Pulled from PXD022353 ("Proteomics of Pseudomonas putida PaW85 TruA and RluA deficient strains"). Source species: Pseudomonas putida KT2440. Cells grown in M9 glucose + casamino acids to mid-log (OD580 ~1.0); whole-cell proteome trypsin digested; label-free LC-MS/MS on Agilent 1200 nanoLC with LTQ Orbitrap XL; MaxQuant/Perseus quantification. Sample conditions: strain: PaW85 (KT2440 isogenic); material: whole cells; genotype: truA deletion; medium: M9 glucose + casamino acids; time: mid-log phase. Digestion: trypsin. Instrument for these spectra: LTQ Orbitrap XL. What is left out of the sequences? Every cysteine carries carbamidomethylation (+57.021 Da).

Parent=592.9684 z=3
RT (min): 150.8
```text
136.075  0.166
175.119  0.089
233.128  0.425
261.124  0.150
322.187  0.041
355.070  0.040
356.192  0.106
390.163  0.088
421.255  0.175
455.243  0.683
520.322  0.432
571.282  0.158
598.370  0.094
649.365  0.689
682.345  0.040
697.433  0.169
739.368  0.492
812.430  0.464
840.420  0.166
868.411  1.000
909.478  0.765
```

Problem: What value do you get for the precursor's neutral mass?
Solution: 1775.883 Da, the result of (m/z minus 1.00728) times 3.

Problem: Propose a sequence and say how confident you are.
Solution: GEIRDPAEPYEVVFR
Assignment confidence: 99%

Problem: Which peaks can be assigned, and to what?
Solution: 136.08 is Y immonium | 175.12 is y1 | 233.13 is int. PY-CO | 261.12 is int. PY | 322.19 is y2 | 390.16 is int. EPY | 421.26 is y3 | 455.24 is y7²⁺ | 520.32 is y4 | 571.28 is b5 | 649.37 is y5 | 739.37 is b7 | 812.43 is y6 | 840.42 is a8 | 868.41 is b8 | 909.48 is y7

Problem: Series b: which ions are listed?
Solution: b5, b7 and b8.

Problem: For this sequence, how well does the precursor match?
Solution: Calculated m/z: 592.9687; error: -0.5 ppm.

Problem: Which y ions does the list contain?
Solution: y1, y2, y3, y4, y5, y6 and y7.